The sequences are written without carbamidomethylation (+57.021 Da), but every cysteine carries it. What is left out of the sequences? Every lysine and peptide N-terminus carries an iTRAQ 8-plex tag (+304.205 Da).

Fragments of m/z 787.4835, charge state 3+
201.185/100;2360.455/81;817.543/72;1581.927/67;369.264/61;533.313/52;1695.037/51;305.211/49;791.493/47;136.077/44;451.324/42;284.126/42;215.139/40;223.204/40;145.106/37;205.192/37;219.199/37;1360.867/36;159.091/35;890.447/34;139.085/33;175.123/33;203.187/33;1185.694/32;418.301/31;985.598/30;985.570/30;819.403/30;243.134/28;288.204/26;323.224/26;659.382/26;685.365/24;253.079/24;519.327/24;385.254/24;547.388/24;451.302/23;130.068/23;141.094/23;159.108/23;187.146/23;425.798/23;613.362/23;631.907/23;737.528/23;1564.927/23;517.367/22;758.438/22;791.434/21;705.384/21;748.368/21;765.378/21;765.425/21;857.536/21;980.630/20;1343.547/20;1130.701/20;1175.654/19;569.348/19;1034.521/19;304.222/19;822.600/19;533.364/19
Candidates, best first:
1. KLPVESIQVVLEELR, fairly high
Modifications: only the fixed ones
Elemental formula: C93[13C]14H186N26[15N]2O30
Theoretical neutral mass: 2359.4300 Da
Precursor mass error: -0.6 ppm
Intensity explained: 19%
Bonds covered: 9 of 14
Organism: Felis catus
Observed mass: 2359.429 Da
Peak labels:
- 175.123: y1
- 288.204: y2
- 369.264: b1 2+
- 425.798: b2 2+
- 631.907: b6 2+
- 659.382: y5
- 737.528: b1
- 758.438: y6
- 822.600: a2
- 985.570: y8
- 1185.694: y10
- 2360.455: prec

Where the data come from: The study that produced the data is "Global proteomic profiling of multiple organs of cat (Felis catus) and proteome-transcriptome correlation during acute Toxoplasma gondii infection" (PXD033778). The sample was sourced from Felis catus. Sample details: time: 7 days post-infection. Cleavage enzyme: trypsin. Instrument = TripleTOF 5600.